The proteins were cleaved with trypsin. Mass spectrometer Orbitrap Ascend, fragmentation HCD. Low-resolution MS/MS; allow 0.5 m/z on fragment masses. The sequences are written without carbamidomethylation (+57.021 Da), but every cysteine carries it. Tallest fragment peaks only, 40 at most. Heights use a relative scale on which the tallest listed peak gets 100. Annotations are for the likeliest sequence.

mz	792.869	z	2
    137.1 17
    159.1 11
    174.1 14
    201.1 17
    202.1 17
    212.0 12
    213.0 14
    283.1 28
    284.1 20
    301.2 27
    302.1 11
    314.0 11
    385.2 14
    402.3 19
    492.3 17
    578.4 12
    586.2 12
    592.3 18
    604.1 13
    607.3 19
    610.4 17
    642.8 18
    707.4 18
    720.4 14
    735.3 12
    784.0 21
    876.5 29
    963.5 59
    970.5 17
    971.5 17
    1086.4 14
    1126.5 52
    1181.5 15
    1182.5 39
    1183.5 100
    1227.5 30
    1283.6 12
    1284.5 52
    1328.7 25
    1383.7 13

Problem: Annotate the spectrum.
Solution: 492.3 is y3 | 607.3 is y4 | 720.4 is y5 | 876.5 is y7 | 963.5 is y8 | 1126.5 is y9 | 1227.5 is y10 | 1328.7 is y11 | 1383.7 is b13-NH3 | 784.0 is precursor-H2O++

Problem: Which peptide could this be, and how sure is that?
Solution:
* AGQTTYSGVIDCFR(+10)	almost certain